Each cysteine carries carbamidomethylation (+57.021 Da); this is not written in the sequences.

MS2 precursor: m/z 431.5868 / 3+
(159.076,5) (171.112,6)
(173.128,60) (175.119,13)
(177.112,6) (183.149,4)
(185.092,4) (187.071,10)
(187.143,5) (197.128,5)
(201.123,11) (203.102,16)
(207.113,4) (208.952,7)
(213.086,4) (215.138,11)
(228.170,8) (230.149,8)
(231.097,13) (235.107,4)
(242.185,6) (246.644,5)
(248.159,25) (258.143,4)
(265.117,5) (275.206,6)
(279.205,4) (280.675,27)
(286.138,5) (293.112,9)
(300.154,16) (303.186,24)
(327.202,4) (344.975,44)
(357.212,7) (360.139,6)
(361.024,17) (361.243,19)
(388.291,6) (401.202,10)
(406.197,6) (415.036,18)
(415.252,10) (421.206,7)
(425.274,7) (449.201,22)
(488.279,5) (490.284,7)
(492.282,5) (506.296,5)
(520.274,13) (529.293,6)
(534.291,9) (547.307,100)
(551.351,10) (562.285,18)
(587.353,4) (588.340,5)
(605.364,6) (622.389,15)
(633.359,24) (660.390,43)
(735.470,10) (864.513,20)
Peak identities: [(248.159, "y2"), (361.243, "y3"), (490.284, "y4"), (547.307, "y5"), (660.390, "y6"), (228.170, "b2"), (357.212, "b3"), (520.274, "b4"), (633.359, "b5"), (230.149, "y2-H2O"), (529.293, "y5-H2O"), (588.340, "y10-H2O 2+"), (492.282, "a4"), (605.364, "a5"), (300.154, "int LGE"), (401.202, "int GELT"), (406.197, "int EYI"), (421.206, "int KEY"), (534.291, "int KEYI")]
Rank 1: VKEYILGELTK (0.99)
Chemical formula: C60H101N13O18; Precursor error: -0.1 ppm; Backbone bonds with an ion: 8 of 10; Measured neutral mass: 1291.739 Da; Residues whose order the peaks leave open: V1-K2, T10-K11

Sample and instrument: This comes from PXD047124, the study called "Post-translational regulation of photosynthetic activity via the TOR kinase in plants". Species: Nicotiana benthamiana. Conditions of this sample: material: leaf; treatment: biotin labelling; extract: streptavidin enrichment of biotinylated proteins. The sample was digested using trypsin. Acquired on Q Exactive with HCD.